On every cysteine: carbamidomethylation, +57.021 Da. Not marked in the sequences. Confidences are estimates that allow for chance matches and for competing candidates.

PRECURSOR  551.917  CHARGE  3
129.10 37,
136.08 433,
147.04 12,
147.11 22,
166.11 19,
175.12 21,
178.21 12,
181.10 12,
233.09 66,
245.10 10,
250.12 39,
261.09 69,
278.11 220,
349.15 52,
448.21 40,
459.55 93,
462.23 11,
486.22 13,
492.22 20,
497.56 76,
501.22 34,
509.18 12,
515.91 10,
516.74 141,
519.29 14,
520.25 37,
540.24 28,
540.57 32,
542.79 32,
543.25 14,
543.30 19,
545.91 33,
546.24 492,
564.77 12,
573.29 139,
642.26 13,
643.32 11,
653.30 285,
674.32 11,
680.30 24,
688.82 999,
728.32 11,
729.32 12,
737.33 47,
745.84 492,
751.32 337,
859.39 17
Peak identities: 136.08 is immonium Y | 166.11 is y2²⁺ | 175.12 is y1 | 250.12 is a2 | 261.09 is b2-NH3 | 278.11 is b2 | 349.15 is b3 | 448.21 is y6²⁺ | 459.55 is y10³⁺ | 497.56 is y11³⁺ | 509.18 is b4 | 516.74 is y7²⁺ | 545.91 is precursor-H2O³⁺ | 546.24 is precursor-NH3³⁺ | 564.77 is y8-NH3²⁺ | 573.29 is y8²⁺ | 653.30 is y9²⁺ | 680.30 is y10-NH3²⁺ | 688.82 is y10²⁺ | 737.33 is y11-NH3²⁺ | 745.84 is y11²⁺
First choice: YNACIHQCFERR
How sure: very high, 99%
Mods: only the fixed ones
Chemical formula: C69H104N24O20S2
Cleavages seen: 8 of 11
Precursor neutral mass: 1652.729 Da
Residues whose order the peaks leave open: Q7-E10

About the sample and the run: Sample details: run type: standard. Fragmentation used: HCD. Sample: chemically synthesised peptides.